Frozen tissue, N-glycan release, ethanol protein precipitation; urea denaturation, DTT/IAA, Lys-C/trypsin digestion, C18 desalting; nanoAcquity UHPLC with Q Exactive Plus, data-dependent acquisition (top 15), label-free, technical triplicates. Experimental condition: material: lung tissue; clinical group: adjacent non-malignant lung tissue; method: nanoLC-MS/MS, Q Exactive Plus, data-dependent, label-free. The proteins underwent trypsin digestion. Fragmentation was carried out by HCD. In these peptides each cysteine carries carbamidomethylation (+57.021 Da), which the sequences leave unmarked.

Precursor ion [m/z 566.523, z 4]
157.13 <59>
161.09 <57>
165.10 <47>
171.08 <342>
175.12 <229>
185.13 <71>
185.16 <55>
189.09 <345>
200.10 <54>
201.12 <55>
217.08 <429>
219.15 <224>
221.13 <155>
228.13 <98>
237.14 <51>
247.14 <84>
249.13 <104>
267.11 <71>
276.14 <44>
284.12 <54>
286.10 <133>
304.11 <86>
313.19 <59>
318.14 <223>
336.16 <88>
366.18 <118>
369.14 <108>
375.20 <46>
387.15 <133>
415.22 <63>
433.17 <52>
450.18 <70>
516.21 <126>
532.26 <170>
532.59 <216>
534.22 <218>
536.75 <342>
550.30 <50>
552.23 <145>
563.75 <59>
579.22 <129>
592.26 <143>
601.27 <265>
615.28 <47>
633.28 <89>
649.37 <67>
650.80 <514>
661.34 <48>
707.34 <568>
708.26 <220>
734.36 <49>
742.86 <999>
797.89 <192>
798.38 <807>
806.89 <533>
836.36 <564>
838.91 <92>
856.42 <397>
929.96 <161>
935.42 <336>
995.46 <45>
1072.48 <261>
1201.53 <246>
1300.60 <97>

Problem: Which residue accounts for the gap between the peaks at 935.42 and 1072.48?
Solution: The separation is 137.06, consistent with histidine (H) at residue mass 137.06.

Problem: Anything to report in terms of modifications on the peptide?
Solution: Yes, as follows: deamidation on N2.

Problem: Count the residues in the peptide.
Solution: Number of residues: 19.

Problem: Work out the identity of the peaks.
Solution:
- 175.12: y1 +R
- 450.18: y3 +CD
- 579.22: y4 +E
- 708.26: y5 +E
- 836.36: y6 +K
- 935.42: y7 +V
- 1072.48: y8 +H
- 536.75: y8^2
- 1201.53: y9 +E
- 601.27: y9^2
- 1300.60: y10 +V
- 650.80: y10^2
- 707.34: y11^2 +L
- 742.86: y12^2 +A
- 806.89: y13^2 +Q
- 856.42: y14^2 +V
- 929.96: y15^2 +F
- 217.08: b2 +TN[Deamidated]
- 304.11: b3 +S
- 552.23: b5 +TF
- 592.26: y9-H2O^2
- 797.89: y13-H2O^2
- 798.38: y13-NH3^2
- 286.10: b3-H2O
- 387.15: b4-H2O
- 534.22: b5-H2O
- 633.28: b6-H2O
- 189.09: a2
- 157.13: internal AL-CO
- 185.13: internal AL
- 200.10: internal QA
- 219.15: internal FV-CO
- 221.13: internal TF-CO
- 228.13: internal VQ
- 237.14: internal HV
- 247.14: internal FV
- 249.13: internal TF
- 267.11: internal EH
- 313.19: internal QAL
- 318.14: internal STF-H2O
- 336.16: internal STF
- 366.18: internal VEH
- 375.20: internal FVQ

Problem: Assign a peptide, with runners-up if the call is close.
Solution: {"TN[Deamidated]STFVQALVEHVKEECDR": "99%"}